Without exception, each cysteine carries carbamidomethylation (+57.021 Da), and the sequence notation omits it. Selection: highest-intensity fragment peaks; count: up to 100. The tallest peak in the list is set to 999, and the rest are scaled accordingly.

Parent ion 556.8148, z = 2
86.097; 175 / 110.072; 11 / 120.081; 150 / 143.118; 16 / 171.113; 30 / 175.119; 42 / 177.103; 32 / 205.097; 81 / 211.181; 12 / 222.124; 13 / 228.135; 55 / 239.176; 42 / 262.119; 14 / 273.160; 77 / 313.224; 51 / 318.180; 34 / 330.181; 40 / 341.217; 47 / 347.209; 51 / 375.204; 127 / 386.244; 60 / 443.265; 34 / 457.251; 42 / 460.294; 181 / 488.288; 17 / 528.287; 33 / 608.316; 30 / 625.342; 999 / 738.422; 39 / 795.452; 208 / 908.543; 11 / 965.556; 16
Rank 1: FGLGLPAGPQR
How sure: high, 99%
Elemental formula: C51H81N15O13 | Calculated mass: 1111.6138 Da | Error: +1.1 ppm | Share of listed intensity explained: 87% | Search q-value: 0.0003 | Measured neutral mass: 1111.615 Da | Order not fixed by the main ion series: G8-Q10
What each peak is: y6 625.342, y8 795.452, a5 460.294, imm(L/I) 86.097, imm(F) 120.081, b4 375.204, b2 205.097, int. GLG 228.135, a4 347.209, int. GLGL 341.217, y1 175.119, y4 457.251, y7 738.422, b3 318.180, y5 528.287, a2 177.103, y6-17 608.316, int. GL 171.113, b5 488.288, y10 965.556, int. GL-28 143.118, y9 908.543

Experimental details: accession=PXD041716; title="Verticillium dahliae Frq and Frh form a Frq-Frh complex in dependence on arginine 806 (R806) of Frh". Species of origin: Verticillium dahliae JR2. Recorded for this sample: strain: JR2; material: mycelium; medium: simulated xylem medium; time: 2 days; extract: GFP pull-down eluate. Protein digestion was performed with trypsin. Mass spectrometer: Q Exactive HF. Charge deconvolution was applied to those fragments whose charge was readable.